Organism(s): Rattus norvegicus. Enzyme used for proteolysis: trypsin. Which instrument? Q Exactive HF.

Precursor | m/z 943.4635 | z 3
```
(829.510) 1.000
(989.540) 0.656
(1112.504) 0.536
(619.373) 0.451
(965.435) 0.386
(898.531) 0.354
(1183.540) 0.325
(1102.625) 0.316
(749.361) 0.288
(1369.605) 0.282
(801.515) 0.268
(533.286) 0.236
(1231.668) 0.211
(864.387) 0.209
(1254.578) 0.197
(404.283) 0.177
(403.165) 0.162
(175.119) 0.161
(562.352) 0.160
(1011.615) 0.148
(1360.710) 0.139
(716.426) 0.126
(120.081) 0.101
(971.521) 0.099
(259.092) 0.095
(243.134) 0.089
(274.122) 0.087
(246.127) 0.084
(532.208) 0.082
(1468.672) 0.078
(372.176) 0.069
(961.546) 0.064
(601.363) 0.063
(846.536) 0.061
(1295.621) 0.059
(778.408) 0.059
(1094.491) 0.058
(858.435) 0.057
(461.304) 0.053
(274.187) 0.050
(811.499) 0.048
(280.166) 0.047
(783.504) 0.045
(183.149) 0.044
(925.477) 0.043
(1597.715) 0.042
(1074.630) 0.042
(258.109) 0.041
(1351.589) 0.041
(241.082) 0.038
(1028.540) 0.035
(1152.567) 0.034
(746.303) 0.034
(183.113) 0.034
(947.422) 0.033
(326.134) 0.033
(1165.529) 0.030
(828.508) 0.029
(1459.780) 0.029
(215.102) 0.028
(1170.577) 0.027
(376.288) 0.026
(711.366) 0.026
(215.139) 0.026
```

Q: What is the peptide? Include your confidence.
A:
1. (tmtpro)-VGTGPIC(cam)LEEVDAAFTDTDC(cam)VVR	99%

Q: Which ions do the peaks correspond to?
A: 120.081 is imm. F, 175.119 is y1, 215.102 is int VD, 215.139 is int LE-CO, 241.082 is int EE-H2O, 243.134 is int LE, 246.127 is int IC(cam)-CO, 258.109 is int DAA, 259.092 is int EE, 274.122 is int IC(cam), 274.187 is y2, 372.176 is int LEE, 376.288 is a1, 403.165 is int C(cam)LE, 404.283 is b1, 461.304 is b2, 532.208 is int C(cam)LEE, 533.286 is y4, 562.352 is b3, 601.363 is b4-H2O, 619.373 is b4, 716.426 is b5, 749.361 is y6, 801.515 is a6, 811.499 is b6-H2O, 829.510 is b6, 864.387 is y7, 947.422 is y8-H2O, 961.546 is a7, 965.435 is y8, 971.521 is b7-H2O, 989.540 is b7, 1074.630 is a8, 1094.491 is y9-H2O, 1102.625 is b8, 1112.504 is y9, 1165.529 is y10-H2O, 1183.540 is y10, 1231.668 is b9, 1254.578 is y11, 1351.589 is y12-H2O, 1360.710 is b10, 1369.605 is y12, 1459.780 is b11, 1468.672 is y13, 1597.715 is y14

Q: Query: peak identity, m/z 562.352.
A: The peak at m/z 562.352 is the ion b3, which here means the first 3 residues (VGT), charge 1+.

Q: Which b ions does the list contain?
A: b1, b2, b3, b4, b5, b6, b7, b8, b9, b10 and b11.

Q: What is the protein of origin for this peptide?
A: Ubiquitin carboxyl-terminal hydrolase 19 (Usp19, Q6J1Y9), residues 71 to 93.